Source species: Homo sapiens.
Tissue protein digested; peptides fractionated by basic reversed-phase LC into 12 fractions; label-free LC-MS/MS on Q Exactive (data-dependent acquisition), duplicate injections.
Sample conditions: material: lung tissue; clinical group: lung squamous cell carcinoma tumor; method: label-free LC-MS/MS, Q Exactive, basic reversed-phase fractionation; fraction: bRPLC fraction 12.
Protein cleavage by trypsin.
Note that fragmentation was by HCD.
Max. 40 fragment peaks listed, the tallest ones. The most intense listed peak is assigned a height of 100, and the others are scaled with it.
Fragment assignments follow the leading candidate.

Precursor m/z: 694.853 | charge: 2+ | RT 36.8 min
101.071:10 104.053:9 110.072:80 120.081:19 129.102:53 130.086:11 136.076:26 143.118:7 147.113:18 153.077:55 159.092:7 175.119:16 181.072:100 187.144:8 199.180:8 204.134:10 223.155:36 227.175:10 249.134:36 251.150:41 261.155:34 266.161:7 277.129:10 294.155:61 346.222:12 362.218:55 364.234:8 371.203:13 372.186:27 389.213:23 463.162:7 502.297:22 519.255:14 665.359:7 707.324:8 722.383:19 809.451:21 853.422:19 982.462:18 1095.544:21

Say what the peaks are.
147.113  y1 +K
204.134  y2 +G
261.155  y3 +G
389.213  y4 +Q
502.297  y5 +L
665.359  y6 +Y
722.383  y7 +G
853.422  y8 +M
982.462  y9 +E
1095.544  y10 +I
181.072  b1 +[+43.0058]-H
294.155  b2 +L
129.102  y1-H2O
130.086  y1-NH3
371.203  y4-H2O
372.186  y4-NH3
153.077  a1
266.161  a2
199.180  int. LI-CO
227.175  int. LI
101.071  immonium Q
104.053  immonium M
110.072  immonium H
136.076  immonium Y

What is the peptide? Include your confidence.
[+43.0058]-HLIEMGYLQGGK
Match confidence: almost certain, 99%
Close rivals: none found